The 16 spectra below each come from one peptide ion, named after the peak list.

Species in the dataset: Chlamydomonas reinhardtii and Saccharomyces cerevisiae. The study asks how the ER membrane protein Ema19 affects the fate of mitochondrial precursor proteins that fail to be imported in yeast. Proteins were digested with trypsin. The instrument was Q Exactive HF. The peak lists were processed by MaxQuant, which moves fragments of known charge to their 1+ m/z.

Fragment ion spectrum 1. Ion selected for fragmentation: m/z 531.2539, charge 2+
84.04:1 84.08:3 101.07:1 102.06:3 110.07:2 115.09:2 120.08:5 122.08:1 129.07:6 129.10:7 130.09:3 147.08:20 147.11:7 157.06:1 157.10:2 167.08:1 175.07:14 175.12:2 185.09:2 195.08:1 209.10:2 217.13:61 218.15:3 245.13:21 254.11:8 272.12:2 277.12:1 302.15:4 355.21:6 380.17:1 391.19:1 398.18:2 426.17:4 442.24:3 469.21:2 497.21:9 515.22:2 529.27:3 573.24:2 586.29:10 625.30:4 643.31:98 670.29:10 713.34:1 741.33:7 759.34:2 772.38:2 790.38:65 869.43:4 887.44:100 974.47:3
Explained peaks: 147.11: y1; 218.15: y2; 355.21: y3; 442.24: y4; 529.27: y5; 586.29: y6; 643.31: y7; 790.38: y8; 887.44: y9; 974.47: y10; 175.07: b2; 272.12: b3; 129.10: y1-H2O; 130.09: y1-NH3; 625.30: y7-H2O; 772.38: y8-H2O; 869.43: y9-H2O; 157.06: b2-H2O; 254.11: b3-H2O; 515.22: b6-H2O; 147.08: a2; 157.10: internal SP-CO; 167.08: internal SP-H2O; 185.09: internal SP; 209.10: internal HA; 217.13: internal PF-CO; 245.13: internal PF; 302.15: internal PFG; 84.08: imm K-NH3; 110.07: imm H; 120.08: imm F
Candidate: SSPFGGSSHAK, 0.99
Modified residues: none; Precursor error: -0.5 ppm; Intensity explained: 89%; Backbone bonds with an ion: 10 of 10; Neutral mass: 1060.493 Da; Residues the ladder does not order: none

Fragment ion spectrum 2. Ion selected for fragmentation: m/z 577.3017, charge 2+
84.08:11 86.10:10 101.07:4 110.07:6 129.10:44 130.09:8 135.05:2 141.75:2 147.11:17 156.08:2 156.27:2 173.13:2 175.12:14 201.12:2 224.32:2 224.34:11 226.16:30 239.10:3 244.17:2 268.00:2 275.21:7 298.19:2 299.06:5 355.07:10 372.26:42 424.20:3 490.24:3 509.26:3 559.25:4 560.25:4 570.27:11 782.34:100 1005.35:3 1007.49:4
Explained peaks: 147.11: y1; 275.21: y2; 372.26: y3; 570.27: b5; 782.34: b7; 1007.49: b9; 129.10: y1-H2O; 130.09: y1-NH3; 424.20: b4-NH3; 226.16: internal PK; 84.08: imm K-NH3
Candidate: (ac)-ANRGEPDPKK, 0.90
Modified residues: acetylation on the N-terminus; Precursor error: +0.1 ppm; Intensity explained: 73%; Backbone bonds with an ion: 4 of 9; Neutral mass: 1152.589 Da; Residues the ladder does not order: A1-E5, P6-D7

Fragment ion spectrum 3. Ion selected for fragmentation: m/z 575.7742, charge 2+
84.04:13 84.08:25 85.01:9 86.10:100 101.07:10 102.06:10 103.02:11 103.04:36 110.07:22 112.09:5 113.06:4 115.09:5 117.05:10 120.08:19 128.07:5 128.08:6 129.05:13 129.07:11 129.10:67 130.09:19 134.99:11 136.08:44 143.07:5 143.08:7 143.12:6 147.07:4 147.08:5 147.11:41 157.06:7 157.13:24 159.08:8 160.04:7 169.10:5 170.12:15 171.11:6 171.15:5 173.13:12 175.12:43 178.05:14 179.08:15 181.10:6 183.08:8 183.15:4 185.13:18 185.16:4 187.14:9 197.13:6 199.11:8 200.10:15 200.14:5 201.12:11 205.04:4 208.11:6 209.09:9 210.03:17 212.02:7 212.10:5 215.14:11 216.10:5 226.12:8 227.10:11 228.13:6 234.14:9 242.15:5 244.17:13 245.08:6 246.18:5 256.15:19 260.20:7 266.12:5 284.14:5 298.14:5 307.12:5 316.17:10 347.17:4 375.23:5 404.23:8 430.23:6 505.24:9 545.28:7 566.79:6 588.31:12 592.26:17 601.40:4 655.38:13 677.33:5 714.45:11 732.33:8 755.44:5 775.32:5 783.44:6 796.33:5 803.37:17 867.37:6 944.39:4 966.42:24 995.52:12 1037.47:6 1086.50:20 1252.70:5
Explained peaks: 175.12: y1; 677.33: y5; 966.42: y8; 1037.47: y9; 185.13: b2; 775.32: y6-NH3; 157.13: a2; 244.17: a3; 84.04: imm E-H2O; 86.10: imm L/I; 102.06: imm E; 112.09: imm R-NH3
Candidate: IASSDELMER, 0.90
Modified residues: none; Precursor error: +0.2 ppm; Intensity explained: 22%; Backbone bonds with an ion: 4 of 9; Neutral mass: 1149.534 Da; Residues the ladder does not order: S3-D5, E6-E9

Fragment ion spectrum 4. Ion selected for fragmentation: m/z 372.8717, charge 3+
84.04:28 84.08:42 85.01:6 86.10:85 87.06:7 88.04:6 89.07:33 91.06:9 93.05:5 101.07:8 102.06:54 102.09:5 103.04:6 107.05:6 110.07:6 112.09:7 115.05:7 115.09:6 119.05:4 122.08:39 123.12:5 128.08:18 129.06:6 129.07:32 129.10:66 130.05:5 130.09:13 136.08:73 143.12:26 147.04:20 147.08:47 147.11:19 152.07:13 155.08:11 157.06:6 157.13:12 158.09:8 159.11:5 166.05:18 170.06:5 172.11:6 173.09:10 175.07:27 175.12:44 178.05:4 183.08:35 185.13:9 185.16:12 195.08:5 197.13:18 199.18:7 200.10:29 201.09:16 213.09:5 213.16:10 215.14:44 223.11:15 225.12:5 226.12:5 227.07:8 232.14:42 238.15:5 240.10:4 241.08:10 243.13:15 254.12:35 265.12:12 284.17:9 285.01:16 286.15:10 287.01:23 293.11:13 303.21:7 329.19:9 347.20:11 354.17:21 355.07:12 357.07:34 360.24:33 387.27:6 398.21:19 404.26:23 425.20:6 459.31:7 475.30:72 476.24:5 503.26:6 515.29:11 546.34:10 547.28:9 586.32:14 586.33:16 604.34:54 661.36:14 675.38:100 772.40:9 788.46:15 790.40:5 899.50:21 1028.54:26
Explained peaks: 147.11: y1; 303.21: y2; 404.26: y3; 475.30: y4; 238.15: y4++; 604.34: y5; 675.38: y6; 788.46: y7; 200.10: b2; 129.10: y1-H2O; 130.09: y1-NH3; 586.33: y5-H2O; 899.50: y8-H2O; 1028.54: y9-NH3; 183.08: b2-NH3; 425.20: b4-NH3; 172.11: a2; 329.19: internal ATR; 84.04: imm E-H2O; 84.08: imm K-NH3; 86.10: imm L/I; 101.07: imm Q; 102.06: imm E; 112.09: imm R-NH3
Candidate: AQELAEATRK, 0.99
Modified residues: none; Precursor error: -0.2 ppm; Intensity explained: 40%; Backbone bonds with an ion: 8 of 9; Neutral mass: 1115.593 Da; Residues the ladder does not order: A1-Q2

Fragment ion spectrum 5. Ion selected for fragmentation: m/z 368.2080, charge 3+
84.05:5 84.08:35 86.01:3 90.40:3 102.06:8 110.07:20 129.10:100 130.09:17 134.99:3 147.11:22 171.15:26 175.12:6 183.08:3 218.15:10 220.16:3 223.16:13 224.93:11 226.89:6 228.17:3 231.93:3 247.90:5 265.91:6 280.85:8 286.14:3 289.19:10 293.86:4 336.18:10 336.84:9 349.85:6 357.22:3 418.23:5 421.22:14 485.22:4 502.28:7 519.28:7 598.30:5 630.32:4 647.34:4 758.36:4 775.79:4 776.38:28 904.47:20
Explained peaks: 147.11: y1; 218.15: y2; 289.19: y3; 418.23: y4; 519.28: y5; 647.34: y6; 776.38: y7; 904.47: y8; 502.28: y9++; 129.10: y1-H2O; 130.09: y1-NH3; 758.36: y7-H2O; 171.15: a2; 357.22: internal VKE; 84.05: imm E-H2O; 84.08: imm K-NH3; 102.06: imm E
Candidate: VVKEQTEAAK, 0.99
Modified residues: none; Precursor error: -0.7 ppm; Intensity explained: 66%; Backbone bonds with an ion: 9 of 9; Neutral mass: 1101.602 Da; Residues the ladder does not order: none

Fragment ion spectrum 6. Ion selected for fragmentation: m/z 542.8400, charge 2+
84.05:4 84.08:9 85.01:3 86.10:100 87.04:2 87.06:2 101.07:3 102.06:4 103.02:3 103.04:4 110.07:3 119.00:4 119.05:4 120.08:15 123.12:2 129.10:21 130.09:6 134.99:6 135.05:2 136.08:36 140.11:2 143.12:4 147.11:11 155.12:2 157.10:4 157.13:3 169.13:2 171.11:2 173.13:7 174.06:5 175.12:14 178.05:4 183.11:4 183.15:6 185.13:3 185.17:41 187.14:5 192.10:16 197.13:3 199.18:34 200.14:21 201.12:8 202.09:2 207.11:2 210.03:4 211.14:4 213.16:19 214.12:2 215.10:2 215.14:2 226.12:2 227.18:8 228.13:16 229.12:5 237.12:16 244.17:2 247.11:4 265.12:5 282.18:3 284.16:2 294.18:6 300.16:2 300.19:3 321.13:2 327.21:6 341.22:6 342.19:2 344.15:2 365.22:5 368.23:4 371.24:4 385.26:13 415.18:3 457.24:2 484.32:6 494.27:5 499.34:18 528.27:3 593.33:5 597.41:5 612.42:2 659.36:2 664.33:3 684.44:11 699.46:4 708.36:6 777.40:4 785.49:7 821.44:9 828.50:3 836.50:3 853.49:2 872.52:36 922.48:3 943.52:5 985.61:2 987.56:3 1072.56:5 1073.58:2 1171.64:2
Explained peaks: 175.12: y1; 385.26: y3; 484.32: y4; 597.41: y5; 684.44: y6; 785.49: y7; 872.52: y8; 985.61: y9; 213.16: b2; 300.19: b3; 368.23: y3-NH3; 282.18: b3-H2O; 185.17: a2; 86.10: imm L/I
Candidate: VLSTSLVPIR, 0.99
Modified residues: none; Precursor error: +0.2 ppm; Intensity explained: 35%; Backbone bonds with an ion: 8 of 9; Neutral mass: 1083.665 Da; Residues the ladder does not order: P8-I9

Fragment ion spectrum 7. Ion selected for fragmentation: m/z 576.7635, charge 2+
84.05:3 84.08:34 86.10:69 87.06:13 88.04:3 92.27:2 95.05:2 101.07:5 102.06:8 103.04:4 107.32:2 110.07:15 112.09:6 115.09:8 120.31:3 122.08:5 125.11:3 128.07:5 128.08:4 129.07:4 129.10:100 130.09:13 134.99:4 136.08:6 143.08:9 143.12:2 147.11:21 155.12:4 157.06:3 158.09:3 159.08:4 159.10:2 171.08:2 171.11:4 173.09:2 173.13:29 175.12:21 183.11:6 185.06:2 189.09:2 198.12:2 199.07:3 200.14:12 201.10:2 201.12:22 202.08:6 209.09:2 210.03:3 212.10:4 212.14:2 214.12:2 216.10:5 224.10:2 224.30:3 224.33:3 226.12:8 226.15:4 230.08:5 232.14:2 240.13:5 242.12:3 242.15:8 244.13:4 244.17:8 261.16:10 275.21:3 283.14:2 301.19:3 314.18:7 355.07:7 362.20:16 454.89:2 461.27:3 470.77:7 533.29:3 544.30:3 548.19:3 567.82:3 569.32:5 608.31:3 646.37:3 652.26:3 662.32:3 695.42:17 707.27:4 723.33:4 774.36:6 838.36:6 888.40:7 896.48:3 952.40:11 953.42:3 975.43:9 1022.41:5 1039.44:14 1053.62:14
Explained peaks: 147.11: y1; 261.16: y2; 362.20: y3; 461.27: y4; 608.31: y5; 723.33: y6; 838.36: y7; 952.40: y8; 1039.44: y9; 201.12: b2; 129.10: y1-H2O; 130.09: y1-NH3; 244.13: y2-NH3; 774.36: y7-CH4SO; 888.40: y8-CH4SO; 1022.41: y9-NH3; 183.11: b2-H2O; 173.13: a2; 84.08: imm K-NH3; 86.10: imm L/I; 87.06: imm N; 88.04: imm D
Candidate: LSNDDM(ox)VTNK, 0.99
Modified residues: oxidation on M6; Precursor error: -0.4 ppm; Intensity explained: 53%; Backbone bonds with an ion: 9 of 9; Neutral mass: 1151.512 Da; Residues the ladder does not order: none

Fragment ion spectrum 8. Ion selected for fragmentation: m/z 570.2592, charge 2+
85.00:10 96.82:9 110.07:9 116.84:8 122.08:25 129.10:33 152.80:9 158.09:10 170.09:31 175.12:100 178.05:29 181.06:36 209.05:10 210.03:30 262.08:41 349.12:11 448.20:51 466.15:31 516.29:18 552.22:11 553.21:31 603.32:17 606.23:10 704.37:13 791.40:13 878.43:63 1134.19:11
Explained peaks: 175.12: y1; 516.29: y4; 603.32: y5; 704.37: y6; 791.40: y7; 878.43: y8; 262.08: b2; 349.12: b3; 158.09: y1-NH3
Candidate: NM(ox)SSTSNINR, 0.99
Modified residues: oxidation on M2; Precursor error: +0.1 ppm; Intensity explained: 43%; Backbone bonds with an ion: 6 of 9; Neutral mass: 1138.504 Da; Residues the ladder does not order: N1-M2, N7-N9

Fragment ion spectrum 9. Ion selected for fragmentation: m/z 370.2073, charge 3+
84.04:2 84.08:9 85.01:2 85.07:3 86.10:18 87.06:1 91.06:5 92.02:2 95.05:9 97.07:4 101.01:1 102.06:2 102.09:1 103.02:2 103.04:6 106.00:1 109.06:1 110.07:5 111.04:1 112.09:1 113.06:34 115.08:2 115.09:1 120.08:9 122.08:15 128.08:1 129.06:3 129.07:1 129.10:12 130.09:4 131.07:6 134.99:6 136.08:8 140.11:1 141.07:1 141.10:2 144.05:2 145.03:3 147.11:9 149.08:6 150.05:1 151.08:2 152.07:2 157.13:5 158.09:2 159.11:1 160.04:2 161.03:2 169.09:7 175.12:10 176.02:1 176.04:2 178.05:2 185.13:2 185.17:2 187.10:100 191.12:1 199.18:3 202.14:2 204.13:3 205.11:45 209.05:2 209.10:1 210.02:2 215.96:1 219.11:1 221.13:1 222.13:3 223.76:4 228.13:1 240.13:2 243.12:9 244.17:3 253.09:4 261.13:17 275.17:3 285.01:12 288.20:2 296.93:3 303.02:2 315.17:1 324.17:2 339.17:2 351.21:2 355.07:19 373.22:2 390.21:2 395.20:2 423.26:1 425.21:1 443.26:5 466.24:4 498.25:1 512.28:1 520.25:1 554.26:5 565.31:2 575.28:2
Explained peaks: 147.11: y1; 204.13: y2; 275.17: y3; 443.26: y5; 222.13: y5++; 324.17: b3; 395.20: b4; 466.24: b5; 565.31: b6; 129.10: y1-H2O; 130.09: y1-NH3; 159.11: a2; 84.08: imm K-NH3; 110.07: imm H
Candidate: SVHAAVTPAAGK, 0.90
Modified residues: none; Precursor error: -3.2 ppm; Intensity explained: 12%; Backbone bonds with an ion: 8 of 11; Neutral mass: 1107.600 Da; Residues the ladder does not order: S1-H3, P8-A9

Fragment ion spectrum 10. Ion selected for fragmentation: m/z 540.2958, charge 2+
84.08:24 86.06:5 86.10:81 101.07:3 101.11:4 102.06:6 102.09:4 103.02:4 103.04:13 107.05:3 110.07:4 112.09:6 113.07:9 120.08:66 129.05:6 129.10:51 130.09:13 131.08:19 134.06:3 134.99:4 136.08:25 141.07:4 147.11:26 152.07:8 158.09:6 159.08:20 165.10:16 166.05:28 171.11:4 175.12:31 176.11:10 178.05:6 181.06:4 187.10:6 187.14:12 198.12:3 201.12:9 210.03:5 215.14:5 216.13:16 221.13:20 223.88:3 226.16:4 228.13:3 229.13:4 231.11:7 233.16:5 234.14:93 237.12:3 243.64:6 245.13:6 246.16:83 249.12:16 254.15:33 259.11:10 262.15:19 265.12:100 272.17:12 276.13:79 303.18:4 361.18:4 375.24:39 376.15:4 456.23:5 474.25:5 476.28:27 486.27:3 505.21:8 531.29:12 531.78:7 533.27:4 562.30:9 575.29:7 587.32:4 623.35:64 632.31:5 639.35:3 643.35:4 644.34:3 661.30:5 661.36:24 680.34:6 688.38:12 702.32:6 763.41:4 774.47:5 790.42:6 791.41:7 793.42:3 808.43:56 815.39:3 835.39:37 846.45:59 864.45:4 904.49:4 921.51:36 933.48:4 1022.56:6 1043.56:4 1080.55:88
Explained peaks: 147.11: y1; 234.14: y2; 562.30: y5; 661.36: y6; 808.43: y7; 921.51: y8; 1022.56: y9; 159.08: b2; 846.45: b8; 933.48: b9; 129.10: y1-H2O; 130.09: y1-NH3; 216.13: y2-H2O; 643.35: y6-H2O; 644.34: y6-NH3; 790.42: y7-H2O; 791.41: y7-NH3; 904.49: y8-NH3; 141.07: b2-H2O; 254.15: b3-H2O; 131.08: a2; 531.29: p-H2O++; 84.08: imm K-NH3; 86.10: imm L/I; 101.11: imm K; 112.09: imm R-NH3; 120.08: imm F
Candidate: GTLFVRGDSK, 0.99
Modified residues: none; Precursor error: -0.1 ppm; Intensity explained: 41%; Backbone bonds with an ion: 7 of 9; Neutral mass: 1078.577 Da; Residues the ladder does not order: R6-D8

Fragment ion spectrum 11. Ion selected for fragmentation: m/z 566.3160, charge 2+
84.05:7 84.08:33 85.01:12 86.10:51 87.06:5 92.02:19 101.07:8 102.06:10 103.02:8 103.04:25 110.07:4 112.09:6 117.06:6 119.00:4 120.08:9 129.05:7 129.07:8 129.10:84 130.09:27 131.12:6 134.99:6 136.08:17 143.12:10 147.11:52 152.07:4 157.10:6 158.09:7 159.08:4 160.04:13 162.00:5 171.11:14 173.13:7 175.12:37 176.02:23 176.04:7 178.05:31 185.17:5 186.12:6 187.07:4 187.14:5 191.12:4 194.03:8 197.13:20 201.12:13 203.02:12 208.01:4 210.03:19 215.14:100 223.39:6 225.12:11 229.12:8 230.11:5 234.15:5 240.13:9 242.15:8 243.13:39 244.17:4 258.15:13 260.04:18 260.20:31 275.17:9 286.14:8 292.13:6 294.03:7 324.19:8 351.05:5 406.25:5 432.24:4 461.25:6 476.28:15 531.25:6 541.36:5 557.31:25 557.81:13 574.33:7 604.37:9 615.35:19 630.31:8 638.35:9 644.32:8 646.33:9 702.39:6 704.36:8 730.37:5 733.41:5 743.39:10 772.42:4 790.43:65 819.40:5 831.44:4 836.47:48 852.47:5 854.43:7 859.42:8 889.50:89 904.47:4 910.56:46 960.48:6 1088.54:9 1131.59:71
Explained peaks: 147.11: y1; 260.20: y2; 476.28: y4; 604.37: y5; 733.41: y6; 790.43: y7; 889.50: y8; 243.13: b2; 743.39: b7; 129.10: y1-H2O; 130.09: y1-NH3; 772.42: y7-H2O; 225.12: b2-H2O; 324.19: b3-H2O; 638.35: b6-H2O; 854.43: b8-H2O; 102.06: a1; 215.14: a2; 557.31: p-H2O++; 557.81: p-NH3++; 286.14: internal VGE; 84.05: imm E-H2O; 84.08: imm K-NH3; 86.10: imm L/I
Candidate: EIVGEKSELK, 0.99
Modified residues: none; Precursor error: -0.8 ppm; Intensity explained: 46%; Backbone bonds with an ion: 8 of 9; Neutral mass: 1130.617 Da; Residues the ladder does not order: E1-I2

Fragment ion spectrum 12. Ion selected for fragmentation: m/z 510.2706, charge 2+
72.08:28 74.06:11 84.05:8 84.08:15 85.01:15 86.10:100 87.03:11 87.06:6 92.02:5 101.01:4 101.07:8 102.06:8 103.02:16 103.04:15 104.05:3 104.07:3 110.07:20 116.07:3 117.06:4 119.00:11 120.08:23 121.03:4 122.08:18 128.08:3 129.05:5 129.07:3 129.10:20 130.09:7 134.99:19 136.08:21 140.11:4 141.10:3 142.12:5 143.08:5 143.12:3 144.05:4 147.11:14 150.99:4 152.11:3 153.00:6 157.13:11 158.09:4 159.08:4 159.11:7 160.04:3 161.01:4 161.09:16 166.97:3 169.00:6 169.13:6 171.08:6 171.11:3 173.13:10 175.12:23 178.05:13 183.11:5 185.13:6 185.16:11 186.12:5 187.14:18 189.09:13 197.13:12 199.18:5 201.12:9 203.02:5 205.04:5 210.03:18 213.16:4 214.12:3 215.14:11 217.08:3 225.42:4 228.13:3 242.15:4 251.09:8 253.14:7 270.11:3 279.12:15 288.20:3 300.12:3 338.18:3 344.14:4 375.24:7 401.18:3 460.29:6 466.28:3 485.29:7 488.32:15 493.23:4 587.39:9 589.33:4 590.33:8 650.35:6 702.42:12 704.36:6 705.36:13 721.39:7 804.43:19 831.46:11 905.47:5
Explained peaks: 175.12: y1; 288.20: y2; 375.24: y3; 488.32: y4; 587.39: y5; 702.42: y6; 831.46: y7; 189.09: b2; 158.09: y1-NH3; 171.08: b2-H2O; 300.12: b3-H2O; 74.06: a1; 161.09: a2; 72.08: imm V; 84.05: imm E-H2O; 86.10: imm L/I; 102.06: imm E
Candidate: TSEDVLSIR, 0.99
Modified residues: none; Precursor error: -2.8 ppm; Intensity explained: 30%; Backbone bonds with an ion: 7 of 8; Neutral mass: 1018.527 Da; Residues the ladder does not order: T1-S2

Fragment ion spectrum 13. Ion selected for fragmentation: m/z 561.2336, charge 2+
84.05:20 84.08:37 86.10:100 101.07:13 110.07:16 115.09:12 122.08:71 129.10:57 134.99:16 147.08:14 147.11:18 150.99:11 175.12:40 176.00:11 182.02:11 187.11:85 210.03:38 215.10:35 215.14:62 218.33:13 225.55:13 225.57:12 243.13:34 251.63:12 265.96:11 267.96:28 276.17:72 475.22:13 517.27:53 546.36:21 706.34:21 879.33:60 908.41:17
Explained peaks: 175.12: y1; 276.17: y2; 879.33: y7; 243.13: b2; 215.14: a2; 84.05: imm E-H2O; 86.10: imm L/I
Candidate: IEDEEDDTR, 0.90
Modified residues: none; Precursor error: +0.6 ppm; Intensity explained: 37%; Backbone bonds with an ion: 3 of 8; Neutral mass: 1120.453 Da; Residues the ladder does not order: I1-E2, D3-D7

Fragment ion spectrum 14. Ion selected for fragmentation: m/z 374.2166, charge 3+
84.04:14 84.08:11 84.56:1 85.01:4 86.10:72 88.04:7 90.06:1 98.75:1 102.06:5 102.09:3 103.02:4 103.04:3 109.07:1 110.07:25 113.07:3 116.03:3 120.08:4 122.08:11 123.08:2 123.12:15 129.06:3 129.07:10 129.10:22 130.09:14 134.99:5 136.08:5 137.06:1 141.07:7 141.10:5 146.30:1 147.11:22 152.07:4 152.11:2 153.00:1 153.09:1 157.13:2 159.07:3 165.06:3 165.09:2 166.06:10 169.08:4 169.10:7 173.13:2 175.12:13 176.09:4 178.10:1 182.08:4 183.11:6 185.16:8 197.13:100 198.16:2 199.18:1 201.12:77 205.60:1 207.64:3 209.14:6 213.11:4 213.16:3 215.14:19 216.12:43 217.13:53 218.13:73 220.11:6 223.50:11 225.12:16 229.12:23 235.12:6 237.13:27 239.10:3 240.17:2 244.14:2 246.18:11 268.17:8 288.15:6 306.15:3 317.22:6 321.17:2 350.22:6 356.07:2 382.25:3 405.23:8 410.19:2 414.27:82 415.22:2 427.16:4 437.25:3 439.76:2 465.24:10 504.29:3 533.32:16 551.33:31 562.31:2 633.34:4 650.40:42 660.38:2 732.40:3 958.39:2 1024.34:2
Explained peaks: 147.11: y1; 246.18: y2; 317.22: y3; 414.27: y4; 207.64: y4++; 551.33: y5; 650.40: y6; 439.76: y8++; 129.10: y1-H2O; 130.09: y1-NH3; 225.12: b2-H2O; 102.06: a1; 215.14: a2; 268.17: internal PAV; 306.15: internal HPA; 350.22: internal IVH; 405.23: internal VHPA; 465.24: internal DIVH; 84.04: imm E-H2O; 84.08: imm K-NH3; 86.10: imm L/I; 88.04: imm D; 110.07: imm H
Candidate: ELDIVHPAVK, 0.99
Modified residues: none; Precursor error: -0.7 ppm; Intensity explained: 40%; Backbone bonds with an ion: 7 of 9; Neutral mass: 1119.628 Da; Residues the ladder does not order: E1-L2, D3-I4

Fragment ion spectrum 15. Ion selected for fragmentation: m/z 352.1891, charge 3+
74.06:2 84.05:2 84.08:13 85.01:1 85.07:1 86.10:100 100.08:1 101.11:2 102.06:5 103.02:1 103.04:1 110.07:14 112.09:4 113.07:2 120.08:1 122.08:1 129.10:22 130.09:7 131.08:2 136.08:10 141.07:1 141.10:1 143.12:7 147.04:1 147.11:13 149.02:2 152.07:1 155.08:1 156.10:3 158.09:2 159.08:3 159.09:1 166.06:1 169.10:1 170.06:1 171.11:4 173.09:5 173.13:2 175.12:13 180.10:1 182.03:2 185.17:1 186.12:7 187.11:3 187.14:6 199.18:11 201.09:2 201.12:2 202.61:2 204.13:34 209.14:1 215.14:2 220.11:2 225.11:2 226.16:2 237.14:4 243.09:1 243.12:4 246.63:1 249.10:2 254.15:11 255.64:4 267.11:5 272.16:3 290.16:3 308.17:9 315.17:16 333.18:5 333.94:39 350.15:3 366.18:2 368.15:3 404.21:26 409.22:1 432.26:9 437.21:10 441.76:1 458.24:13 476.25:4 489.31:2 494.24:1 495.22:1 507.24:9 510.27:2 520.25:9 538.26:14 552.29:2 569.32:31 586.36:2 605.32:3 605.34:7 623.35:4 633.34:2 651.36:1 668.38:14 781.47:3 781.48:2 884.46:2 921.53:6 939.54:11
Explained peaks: 147.11: y1; 74.06: y1++; 204.13: y2; 333.18: y3; 404.21: y4; 202.61: y4++; 884.46: y8; 171.11: b2; 308.17: b3; 437.21: b4; 538.26: b5; 651.36: b6; 129.10: y1-H2O; 130.09: y1-NH3; 186.12: y2-H2O; 187.11: y2-NH3; 315.17: y3-H2O; 290.16: b3-H2O; 520.25: b5-H2O; 633.34: b6-H2O; 143.12: a2; 409.22: a4; 510.27: a5; 623.35: a6; 173.09: internal AE-CO; 187.14: internal TI-CO; 201.09: internal AE; 209.14: internal VH-CO; 215.14: internal TI; 237.14: internal VH; 249.10: internal HE-H2O; 267.11: internal HE; 366.18: internal VHE; 84.05: imm E-H2O; 84.08: imm K-NH3; 86.10: imm L/I; 101.11: imm K; 102.06: imm E; 110.07: imm H
Candidate: AVHETIAEGK, 0.99
Modified residues: none; Precursor error: -0.0 ppm; Intensity explained: 57%; Backbone bonds with an ion: 8 of 9; Neutral mass: 1053.545 Da; Residues the ladder does not order: A1-V2

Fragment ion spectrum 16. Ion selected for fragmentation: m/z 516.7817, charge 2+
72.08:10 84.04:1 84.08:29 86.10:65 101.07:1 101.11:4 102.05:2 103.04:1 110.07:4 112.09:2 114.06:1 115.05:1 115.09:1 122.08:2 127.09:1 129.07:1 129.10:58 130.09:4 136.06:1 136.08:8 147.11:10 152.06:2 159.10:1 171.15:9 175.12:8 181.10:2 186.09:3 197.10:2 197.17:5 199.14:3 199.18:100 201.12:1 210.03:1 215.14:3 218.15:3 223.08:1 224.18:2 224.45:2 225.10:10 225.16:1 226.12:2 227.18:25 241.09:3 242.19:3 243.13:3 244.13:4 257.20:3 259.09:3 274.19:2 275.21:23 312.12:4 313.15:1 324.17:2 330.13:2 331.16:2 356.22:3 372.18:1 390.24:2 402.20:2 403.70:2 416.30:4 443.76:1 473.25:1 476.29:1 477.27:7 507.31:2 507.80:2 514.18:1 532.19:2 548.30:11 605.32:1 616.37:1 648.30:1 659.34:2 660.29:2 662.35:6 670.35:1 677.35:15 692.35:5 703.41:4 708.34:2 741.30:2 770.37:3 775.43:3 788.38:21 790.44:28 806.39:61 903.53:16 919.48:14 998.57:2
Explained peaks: 147.11: y1; 275.21: y2; 390.24: y3; 477.27: y4; 548.30: y5; 677.35: y6; 806.39: y7; 403.70: y7++; 919.48: y8; 227.18: b2; 356.22: b3; 129.10: y1-H2O; 130.09: y1-NH3; 257.20: y2-H2O; 659.34: y6-H2O; 788.38: y7-H2O; 199.18: a2; 215.14: internal IE-CO; 243.13: internal IE; 244.13: internal DK; 259.09: internal EE; 312.12: internal EEA-H2O; 313.15: internal SDK-H2O; 330.13: internal EEA; 331.16: internal SDK; 372.18: internal IEE; 402.20: internal ASDK; 84.04: imm E-H2O; 84.08: imm K-NH3; 86.10: imm L/I; 101.11: imm K; 102.05: imm E
Candidate: LIEEASDKK, 0.99
Modified residues: none; Precursor error: -1.0 ppm; Intensity explained: 71%; Backbone bonds with an ion: 8 of 8; Neutral mass: 1031.549 Da; Residues the ladder does not order: none